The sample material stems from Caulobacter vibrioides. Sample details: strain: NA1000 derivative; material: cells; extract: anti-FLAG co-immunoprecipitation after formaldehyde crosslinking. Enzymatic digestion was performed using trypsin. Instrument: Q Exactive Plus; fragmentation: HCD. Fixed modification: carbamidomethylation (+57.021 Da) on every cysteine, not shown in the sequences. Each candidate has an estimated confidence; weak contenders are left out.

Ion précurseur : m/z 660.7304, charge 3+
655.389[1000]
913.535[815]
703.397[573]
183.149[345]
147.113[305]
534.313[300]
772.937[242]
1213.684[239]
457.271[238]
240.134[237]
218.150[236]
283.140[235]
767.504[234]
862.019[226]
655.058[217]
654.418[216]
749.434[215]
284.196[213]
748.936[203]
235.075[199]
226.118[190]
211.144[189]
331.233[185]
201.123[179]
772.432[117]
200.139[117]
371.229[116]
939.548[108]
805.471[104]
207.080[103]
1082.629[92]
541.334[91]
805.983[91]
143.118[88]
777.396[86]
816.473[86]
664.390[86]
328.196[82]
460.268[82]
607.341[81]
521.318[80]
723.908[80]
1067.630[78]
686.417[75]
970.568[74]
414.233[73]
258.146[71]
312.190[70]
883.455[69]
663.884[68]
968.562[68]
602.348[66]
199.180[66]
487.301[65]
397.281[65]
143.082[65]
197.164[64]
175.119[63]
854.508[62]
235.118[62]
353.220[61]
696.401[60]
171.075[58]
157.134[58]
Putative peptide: KELLGIIGDKPITAAELAK [99%]
Molecular formula: C90H158N22O27 | Error: +1.4 ppm | Matched intensity: 62% | Bond coverage: 14 of 18 | From protein: M16 family peptidase (CCNA_02661, A0A0H3CB39) | Organism: Caulobacter vibrioides | Observed mass: 1979.169 Da
Peak annotations:
913.535: y9
703.397: y7
183.149: internal PI-CO
147.113: y1
1213.684: y12
457.271: y9++
240.134: b2-H2O
218.150: y2
767.504: b7
862.019: y17++
655.058: precursor-NH3+++
654.418: b6
749.434: y15++ isotope
284.196: internal LLG
748.936: y15++
211.144: internal PI
331.233: y3
201.123: y2-NH3
200.139: y2-H2O
371.229: b3
939.548: b9
805.471: y16++
541.334: b5
816.473: y8
664.390: y13++ isotope
607.341: y12++
521.318: y10++
414.233: internal IGDK
258.146: b2
312.190: internal PIT
663.884: y13++
602.348: y6
397.281: internal LLGI
143.082: internal AA
353.220: b3-H2O